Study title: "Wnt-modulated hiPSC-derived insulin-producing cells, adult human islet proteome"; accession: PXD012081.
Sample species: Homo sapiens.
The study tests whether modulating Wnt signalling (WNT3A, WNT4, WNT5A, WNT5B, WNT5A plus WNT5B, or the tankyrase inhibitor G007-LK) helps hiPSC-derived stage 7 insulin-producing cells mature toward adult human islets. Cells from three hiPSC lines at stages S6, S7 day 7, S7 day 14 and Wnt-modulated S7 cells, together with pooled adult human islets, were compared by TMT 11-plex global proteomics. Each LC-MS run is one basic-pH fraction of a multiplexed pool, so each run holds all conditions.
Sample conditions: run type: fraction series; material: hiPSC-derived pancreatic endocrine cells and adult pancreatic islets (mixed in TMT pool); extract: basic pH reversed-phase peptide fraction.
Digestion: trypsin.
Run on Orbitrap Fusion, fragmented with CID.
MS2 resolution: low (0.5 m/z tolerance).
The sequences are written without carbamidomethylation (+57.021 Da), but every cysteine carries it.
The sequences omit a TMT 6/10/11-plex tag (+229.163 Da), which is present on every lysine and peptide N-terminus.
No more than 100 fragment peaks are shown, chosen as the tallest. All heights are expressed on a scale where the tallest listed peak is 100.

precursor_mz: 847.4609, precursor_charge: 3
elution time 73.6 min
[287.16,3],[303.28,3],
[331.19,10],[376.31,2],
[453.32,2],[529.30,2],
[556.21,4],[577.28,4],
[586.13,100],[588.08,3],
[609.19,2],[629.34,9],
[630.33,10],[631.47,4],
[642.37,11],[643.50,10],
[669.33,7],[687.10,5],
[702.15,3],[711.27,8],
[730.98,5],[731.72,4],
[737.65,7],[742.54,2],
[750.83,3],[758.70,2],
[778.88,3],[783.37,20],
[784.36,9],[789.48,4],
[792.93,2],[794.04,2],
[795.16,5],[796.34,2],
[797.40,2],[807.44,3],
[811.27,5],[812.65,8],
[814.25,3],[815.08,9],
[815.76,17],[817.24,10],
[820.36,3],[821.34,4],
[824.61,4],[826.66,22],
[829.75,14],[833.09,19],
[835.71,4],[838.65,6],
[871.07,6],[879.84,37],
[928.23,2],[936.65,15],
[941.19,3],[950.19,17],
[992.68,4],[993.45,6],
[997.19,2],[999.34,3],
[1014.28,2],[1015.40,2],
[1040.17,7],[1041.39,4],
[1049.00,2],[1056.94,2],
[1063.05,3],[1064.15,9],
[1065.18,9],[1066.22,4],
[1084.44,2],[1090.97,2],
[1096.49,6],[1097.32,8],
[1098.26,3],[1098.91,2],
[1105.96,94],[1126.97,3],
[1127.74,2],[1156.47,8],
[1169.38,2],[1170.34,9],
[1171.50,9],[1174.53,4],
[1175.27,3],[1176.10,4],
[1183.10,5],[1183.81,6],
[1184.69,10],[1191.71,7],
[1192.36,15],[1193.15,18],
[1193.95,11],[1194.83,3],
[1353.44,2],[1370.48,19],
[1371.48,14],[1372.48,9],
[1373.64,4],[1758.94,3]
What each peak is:
y6	642.37
y9^2	586.13
y11^2	687.10
y12^2	750.83
y14^2	879.84
y15^2	936.65
y17^2	1056.94
y18^2	1105.96
b1	331.19
b3	556.21
b4	669.33
b5	783.37
b10	1370.48
b13^2	950.19
b17^2	1126.97
b18^2	1183.81
b5+i	784.36
b10+i	1371.48
Peptide matches: {"TPQLNPCQSDGNKPTVGIR": 0.99}
Formula: C102[13C]8H184N30[15N]2O34S
Theoretical neutral mass: 2539.3583 Da
Mass error: +1.0 ppm
Taxon: Homo sapiens
Precursor neutral mass: 2539.361 Da
Order taken from the database: P6-C7, S9-D10, G11-K13, P14-G17